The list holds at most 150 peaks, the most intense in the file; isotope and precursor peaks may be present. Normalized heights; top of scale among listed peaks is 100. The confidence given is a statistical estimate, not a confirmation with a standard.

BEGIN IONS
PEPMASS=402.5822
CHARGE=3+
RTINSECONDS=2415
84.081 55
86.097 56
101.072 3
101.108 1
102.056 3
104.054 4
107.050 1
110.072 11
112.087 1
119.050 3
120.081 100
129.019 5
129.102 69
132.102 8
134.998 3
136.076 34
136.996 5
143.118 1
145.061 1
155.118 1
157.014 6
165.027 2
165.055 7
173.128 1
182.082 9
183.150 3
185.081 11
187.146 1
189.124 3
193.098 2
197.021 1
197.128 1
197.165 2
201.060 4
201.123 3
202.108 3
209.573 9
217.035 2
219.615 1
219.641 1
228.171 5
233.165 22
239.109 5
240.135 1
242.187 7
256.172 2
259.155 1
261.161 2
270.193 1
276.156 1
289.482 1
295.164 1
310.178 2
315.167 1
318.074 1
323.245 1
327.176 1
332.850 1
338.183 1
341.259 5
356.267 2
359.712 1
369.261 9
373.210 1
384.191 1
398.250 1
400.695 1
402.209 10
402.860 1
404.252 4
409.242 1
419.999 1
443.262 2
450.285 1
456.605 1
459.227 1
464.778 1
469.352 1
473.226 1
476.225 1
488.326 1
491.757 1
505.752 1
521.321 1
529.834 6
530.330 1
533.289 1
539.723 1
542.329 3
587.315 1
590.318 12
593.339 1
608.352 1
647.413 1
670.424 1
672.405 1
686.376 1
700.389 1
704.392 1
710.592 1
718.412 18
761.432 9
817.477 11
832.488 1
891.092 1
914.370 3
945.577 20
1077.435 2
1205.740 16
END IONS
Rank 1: FLKVKGEKSGL (near certain)
Modified residues: none
Formula: C56H96N14O15
Monoisotopic mass: 1204.7180 Da
Precursor mass error: +5.6 ppm
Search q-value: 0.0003
Species: Homo sapiens
Measured neutral mass: 1204.725 Da
Residues the ladder does not order: G6-E7
Assignments: 84.081 is immonium K-NH3 | 86.097 is immonium L/I | 101.108 is immonium K | 102.056 is immonium E | 120.081 is immonium F | 132.102 is y1+ | 145.061 is int SG | 189.124 is y2+ | 228.171 is int KV | 233.165 is a2+ | 242.187 is int LK | 261.161 is b2+ | 276.156 is y3+ | 315.167 is int KGE | 341.259 is int LKV | 356.267 is int KVK | 359.712 is y7++ | 404.252 is y4+ | 409.242 is y8++ | 443.262 is int KGEK | 464.778 is y9-NH3++ | 469.352 is int LKVK | 488.326 is b4+ | 521.321 is y10-NH3++ | 529.834 is y10++ | 530.330 is y10++ 13C | 590.318 is y6+ | 718.412 is y7+ | 817.477 is y8+ | 945.577 is y9+

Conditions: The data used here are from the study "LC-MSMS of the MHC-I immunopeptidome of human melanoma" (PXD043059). Sample origin: Homo sapiens. Sample details: extract: MHC class I immunoprecipitated peptides. The peptides were measured without protease digestion. Spectra from orbitrap.